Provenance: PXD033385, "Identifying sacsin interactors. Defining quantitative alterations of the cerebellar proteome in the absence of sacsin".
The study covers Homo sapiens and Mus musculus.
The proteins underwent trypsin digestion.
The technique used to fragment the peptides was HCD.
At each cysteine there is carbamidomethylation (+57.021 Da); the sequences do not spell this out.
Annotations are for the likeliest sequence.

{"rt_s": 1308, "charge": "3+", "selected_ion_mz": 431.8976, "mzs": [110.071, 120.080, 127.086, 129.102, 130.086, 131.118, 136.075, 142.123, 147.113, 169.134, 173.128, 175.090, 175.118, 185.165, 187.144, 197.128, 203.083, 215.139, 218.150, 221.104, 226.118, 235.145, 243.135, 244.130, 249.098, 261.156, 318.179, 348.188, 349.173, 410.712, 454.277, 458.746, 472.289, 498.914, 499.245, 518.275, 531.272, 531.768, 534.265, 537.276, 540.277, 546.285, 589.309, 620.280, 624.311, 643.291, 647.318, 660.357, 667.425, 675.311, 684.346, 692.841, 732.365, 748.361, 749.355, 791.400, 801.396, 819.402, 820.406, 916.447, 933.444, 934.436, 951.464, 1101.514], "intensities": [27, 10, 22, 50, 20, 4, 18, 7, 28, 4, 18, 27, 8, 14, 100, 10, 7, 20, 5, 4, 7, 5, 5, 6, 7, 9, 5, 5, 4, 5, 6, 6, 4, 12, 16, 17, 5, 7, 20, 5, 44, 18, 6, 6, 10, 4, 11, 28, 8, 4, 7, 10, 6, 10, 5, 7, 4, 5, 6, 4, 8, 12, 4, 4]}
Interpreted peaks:
* 147.11 = y1 +K
* 261.16 = y2 +N
* 348.19 = y3 +S
* 546.29 = y5 +PT
* 458.75 = y8 2+ +VRD
* 540.28 = y9 2+ +Y
* 215.14 = b2 +TI
* 129.10 = y1-H2O
* 130.09 = y1-NH3
* 244.13 = y2-NH3
* 531.27 = y9-H2O 2+
* 531.77 = y9-NH3 2+
* 197.13 = b2-H2O
* 187.14 = a2
* 534.27 = internal YVRD
* 136.08 = Y immonium
Candidate sequences:
- TIYVRDPTSNK, very strong, 99%
Modified residues: none | Calculated mass: 1292.6725 Da | Share of listed intensity explained: 46% | Residues whose order the peaks leave open: T1-I2, V4-D6, P7-T8